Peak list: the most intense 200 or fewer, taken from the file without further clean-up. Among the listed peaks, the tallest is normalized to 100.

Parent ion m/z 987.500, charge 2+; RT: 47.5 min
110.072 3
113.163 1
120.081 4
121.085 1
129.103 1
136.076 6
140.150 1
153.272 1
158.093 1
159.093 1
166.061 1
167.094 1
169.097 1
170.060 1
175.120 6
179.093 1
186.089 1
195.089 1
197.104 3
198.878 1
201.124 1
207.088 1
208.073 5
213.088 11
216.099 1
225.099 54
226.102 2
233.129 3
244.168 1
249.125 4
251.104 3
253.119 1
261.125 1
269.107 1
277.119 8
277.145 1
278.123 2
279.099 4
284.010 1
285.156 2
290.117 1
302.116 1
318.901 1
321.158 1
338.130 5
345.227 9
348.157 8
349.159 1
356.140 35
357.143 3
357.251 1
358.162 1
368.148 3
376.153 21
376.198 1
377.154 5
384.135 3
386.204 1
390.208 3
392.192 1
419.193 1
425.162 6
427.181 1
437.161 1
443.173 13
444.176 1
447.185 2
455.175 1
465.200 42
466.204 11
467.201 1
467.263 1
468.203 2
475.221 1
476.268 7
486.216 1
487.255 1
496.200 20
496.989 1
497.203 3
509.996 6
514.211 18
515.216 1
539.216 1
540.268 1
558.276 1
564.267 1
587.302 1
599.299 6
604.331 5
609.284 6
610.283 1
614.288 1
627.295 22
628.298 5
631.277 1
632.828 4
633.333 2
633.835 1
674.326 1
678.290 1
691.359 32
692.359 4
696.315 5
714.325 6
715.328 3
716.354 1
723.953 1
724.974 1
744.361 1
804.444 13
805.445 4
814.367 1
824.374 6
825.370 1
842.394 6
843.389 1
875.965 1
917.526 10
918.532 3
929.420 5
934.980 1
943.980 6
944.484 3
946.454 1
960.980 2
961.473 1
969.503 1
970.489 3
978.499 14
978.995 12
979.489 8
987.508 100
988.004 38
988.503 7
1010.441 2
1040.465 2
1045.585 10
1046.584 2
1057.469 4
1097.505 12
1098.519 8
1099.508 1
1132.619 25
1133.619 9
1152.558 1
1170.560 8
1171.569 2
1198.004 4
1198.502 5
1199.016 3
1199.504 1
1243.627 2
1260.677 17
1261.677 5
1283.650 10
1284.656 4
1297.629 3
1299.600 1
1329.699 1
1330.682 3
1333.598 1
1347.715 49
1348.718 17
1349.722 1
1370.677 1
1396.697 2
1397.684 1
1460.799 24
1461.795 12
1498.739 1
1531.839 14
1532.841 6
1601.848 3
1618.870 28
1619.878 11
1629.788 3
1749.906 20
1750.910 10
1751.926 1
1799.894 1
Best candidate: SHMSALSQSQLISQMGIR (99%)
Source protein: TOX high mobility group box family member 2 (TOX2, Q96NM4)
Residues: 175-192
Taxon: Homo sapiens
Matched peaks: 110.072 -> imm H; 158.093 -> y1-NH3; 175.120 -> y1; 197.104 -> a2; 201.124 -> int(LS); 207.088 -> b2-H2O; 216.099 -> int(SQ); 225.099 -> b2; 226.102 -> b2 13C; 269.107 -> int(HM); 290.117 -> int(MSA); 338.130 -> b3-H2O; 345.227 -> y3; 356.140 -> b3; 357.143 -> b3 13C; 425.162 -> b4-H2O; 427.181 -> int(HMSA); 443.173 -> b4; 444.176 -> b4 13C; 476.268 -> y4; 486.216 -> a5; 496.200 -> b5-H2O; 497.203 -> b5-H2O 13C; 514.211 -> b5; 515.216 -> b5 13C; 587.302 -> y5-NH3; 599.299 -> a6; 604.331 -> y5; 609.284 -> b6-H2O; 610.283 -> b6-H2O 13C; 627.295 -> b6; 628.298 -> b6 13C; 674.326 -> y6-NH3; 691.359 -> y6; 692.359 -> y6 13C; 696.315 -> b7-H2O; 714.325 -> b7; 715.328 -> b7 13C; 804.444 -> y7; 805.445 -> y7 13C; 824.374 -> b8-H2O; 825.370 -> b8-H2O 13C; 842.394 -> b8; 917.526 -> y8; 918.532 -> y8 13C; 929.420 -> b9; 934.980 -> y17-H2O(2+); 943.980 -> y17(2+); 944.484 -> y17(2+) 13C; 978.499 -> precursor-H2O(2+); 978.995 -> precursor-H2O(2+) 13C; 979.489 -> precursor-H2O(2+) 13C2; 987.508 -> precursor(2+); 988.004 -> precursor(2+) 13C; 988.503 -> precursor(2+) 13C2; 1045.585 -> y9; 1046.584 -> y9 13C; 1057.469 -> b10; 1132.619 -> y10; 1133.619 -> y10 13C; 1152.558 -> b11-H2O; 1170.560 -> b11; 1171.569 -> b11 13C; 1260.677 -> y11; 1261.677 -> y11 13C; 1283.650 -> b12; 1284.656 -> b12 13C; 1329.699 -> y12-H2O; 1330.682 -> y12-NH3; 1347.715 -> y12; 1348.718 -> y12 13C; 1349.722 -> y12 13C2; 1370.677 -> b13; 1460.799 -> y13; 1461.795 -> y13 13C; 1498.739 -> b14; 1531.839 -> y14; 1532.841 -> y14 13C; 1601.848 -> y15-NH3; 1618.870 -> y15; 1619.878 -> y15 13C; 1629.788 -> b15; 1749.906 -> y16; 1750.910 -> y16 13C; 1751.926 -> y16 13C2; 1799.894 -> b17

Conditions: The sample derives from Homo sapiens. Fragmentation was done with HCD.